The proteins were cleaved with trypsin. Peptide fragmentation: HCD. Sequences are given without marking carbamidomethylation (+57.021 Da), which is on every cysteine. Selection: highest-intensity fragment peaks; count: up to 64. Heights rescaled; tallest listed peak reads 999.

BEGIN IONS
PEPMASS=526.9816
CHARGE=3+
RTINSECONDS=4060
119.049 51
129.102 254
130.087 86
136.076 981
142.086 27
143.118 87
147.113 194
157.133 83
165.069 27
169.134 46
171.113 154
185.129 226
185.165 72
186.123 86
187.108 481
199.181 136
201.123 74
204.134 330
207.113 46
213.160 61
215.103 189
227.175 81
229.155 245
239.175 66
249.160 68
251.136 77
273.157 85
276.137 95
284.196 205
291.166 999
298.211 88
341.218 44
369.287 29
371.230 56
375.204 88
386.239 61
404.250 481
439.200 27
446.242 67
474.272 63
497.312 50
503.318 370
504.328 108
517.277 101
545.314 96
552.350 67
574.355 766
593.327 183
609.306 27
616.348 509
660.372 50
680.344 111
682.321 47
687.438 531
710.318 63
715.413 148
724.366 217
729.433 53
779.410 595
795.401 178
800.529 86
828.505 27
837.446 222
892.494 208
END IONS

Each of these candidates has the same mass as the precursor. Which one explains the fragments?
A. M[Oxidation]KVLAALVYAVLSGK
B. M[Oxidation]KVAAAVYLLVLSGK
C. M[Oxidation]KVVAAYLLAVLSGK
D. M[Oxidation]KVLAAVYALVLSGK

C = M[Oxidation]KVVAAYLLAVLSGK. Matched b and y ion counts: 8 for A, 9 for B, 16 for C and 10 for D.

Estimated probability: 99%
Peak assignments:
- y3, 291.166
- Imm-Y, 136.076
- y6, 574.355
- b7, 779.410
- y7, 687.438
- b6, 616.348
- y4, 404.250
- y2-17, 187.108
- y5, 503.318
- y2, 204.134
- y1-18, 129.102
- internal-LA, 185.129
- b8, 892.494
- internal-LAV, 284.196
- y1, 147.113
- internal-VA, 171.113
- b7-64, 715.413
- internal-LL-28, 199.181
- b5, 545.314
- b2, 276.137
- b3, 375.204
- internal-LLA, 298.211
- internal-VA-28, 143.118
- y2-18, 186.123
- y8, 800.529
- y1-17, 130.087
- b5(2+), 273.157
- internal-LA-28, 157.133
- internal-LL, 227.175
- internal-LS, 201.123
- internal-VL-28, 185.165
- b6-64, 552.350
- b4, 474.272
- y4-18, 386.239
- internal-VL, 213.160
- internal-AVLS, 371.230
- internal-VVAA, 341.218